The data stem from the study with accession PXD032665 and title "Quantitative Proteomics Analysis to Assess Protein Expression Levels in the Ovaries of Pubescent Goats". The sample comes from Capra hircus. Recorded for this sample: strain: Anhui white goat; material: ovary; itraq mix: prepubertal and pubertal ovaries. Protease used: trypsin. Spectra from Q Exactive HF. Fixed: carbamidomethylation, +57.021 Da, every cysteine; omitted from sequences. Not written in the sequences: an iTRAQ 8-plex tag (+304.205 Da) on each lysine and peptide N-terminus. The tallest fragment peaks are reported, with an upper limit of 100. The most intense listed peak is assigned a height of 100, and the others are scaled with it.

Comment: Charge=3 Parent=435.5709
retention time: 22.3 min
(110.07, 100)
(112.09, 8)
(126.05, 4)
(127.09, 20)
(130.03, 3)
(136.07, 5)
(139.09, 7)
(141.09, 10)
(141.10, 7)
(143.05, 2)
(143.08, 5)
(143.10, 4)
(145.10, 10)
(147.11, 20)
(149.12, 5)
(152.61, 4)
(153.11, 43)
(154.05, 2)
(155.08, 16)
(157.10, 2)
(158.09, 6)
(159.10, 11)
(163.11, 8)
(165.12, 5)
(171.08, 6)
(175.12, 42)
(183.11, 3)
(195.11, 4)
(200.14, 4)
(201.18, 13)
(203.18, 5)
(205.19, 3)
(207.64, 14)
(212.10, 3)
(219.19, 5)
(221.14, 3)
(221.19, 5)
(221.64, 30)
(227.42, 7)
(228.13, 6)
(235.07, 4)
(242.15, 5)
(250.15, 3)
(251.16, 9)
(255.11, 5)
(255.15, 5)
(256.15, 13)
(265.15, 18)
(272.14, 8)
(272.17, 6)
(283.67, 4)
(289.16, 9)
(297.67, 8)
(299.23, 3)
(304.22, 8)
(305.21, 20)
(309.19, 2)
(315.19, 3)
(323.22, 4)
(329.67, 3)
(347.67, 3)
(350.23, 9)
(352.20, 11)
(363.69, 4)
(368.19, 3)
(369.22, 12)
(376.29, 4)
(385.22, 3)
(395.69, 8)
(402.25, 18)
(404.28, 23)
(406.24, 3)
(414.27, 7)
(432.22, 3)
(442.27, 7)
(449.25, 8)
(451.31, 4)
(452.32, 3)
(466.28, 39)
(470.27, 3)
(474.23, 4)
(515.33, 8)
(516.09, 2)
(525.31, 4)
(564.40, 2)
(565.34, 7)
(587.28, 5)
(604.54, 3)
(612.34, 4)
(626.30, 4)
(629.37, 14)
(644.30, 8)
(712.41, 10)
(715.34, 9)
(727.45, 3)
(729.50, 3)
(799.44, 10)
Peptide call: HSM[Oxidation]NILNR
Probability correct: 99%
PTMs: oxidation on M3
Mass error: -5.0 ppm
Intensity explained: 38%
Cleavages seen: 7 of 7
Observed mass: 1303.691 Da
Explained peaks: 175.12 is y1 | 289.16 is y2 | 402.25 is y3 | 515.33 is y4 | 629.37 is y5 | 315.19 is y5++ | 432.22 is y7++ | 442.27 is b1 | 221.64 is b1++ | 265.15 is b2++ | 395.69 is b4++ | 158.09 is y1-NH3 | 272.14 is y2-NH3 | 385.22 is y3-NH3 | 612.34 is y5-NH3 | 712.41 is y6-CH4SO | 799.44 is y7-CH4SO | 256.15 is b2-H2O++ | 329.67 is b3-H2O++ | 414.27 is a1 | 110.07 is immonium H | 112.09 is immonium R-NH3